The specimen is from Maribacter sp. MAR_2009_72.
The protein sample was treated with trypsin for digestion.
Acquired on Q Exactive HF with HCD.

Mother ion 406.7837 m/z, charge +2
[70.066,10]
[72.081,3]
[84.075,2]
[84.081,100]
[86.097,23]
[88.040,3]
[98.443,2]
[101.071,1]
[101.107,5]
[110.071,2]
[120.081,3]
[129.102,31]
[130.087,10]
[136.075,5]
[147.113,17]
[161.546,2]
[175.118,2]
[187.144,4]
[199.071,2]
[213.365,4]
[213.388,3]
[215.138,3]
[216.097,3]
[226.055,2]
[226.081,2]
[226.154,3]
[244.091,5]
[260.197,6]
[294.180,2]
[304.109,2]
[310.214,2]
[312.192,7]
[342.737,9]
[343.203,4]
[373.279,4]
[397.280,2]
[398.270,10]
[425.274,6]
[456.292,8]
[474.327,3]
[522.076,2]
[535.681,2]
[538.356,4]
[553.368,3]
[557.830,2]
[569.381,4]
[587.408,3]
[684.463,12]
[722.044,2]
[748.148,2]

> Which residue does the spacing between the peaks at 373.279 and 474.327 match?
The gap comes to 101.048. The residue that fits is threonine (T), residue mass 101.048.

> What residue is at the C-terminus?
Lysine (K)

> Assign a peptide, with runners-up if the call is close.
KPLTLLK
Conf.: confident, 99%

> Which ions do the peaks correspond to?
mz,ion
70.066,immonium P
84.081,immonium K-NH3
86.097,immonium L/I
101.107,a1
129.102,y1-H2O
130.087,y1-NH3
147.113,y1
226.154,b2
260.197,y2
294.180,int(PLT-H2O)
312.192,int(PLT)
342.737,y6++
373.279,y3
398.270,p-NH3++
425.274,int(PLTL)
474.327,y4
538.356,int(PLTLL)
553.368,b5
587.408,y5
684.463,y6

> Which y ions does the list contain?
y1, y2, y3, y4, y5 and y6.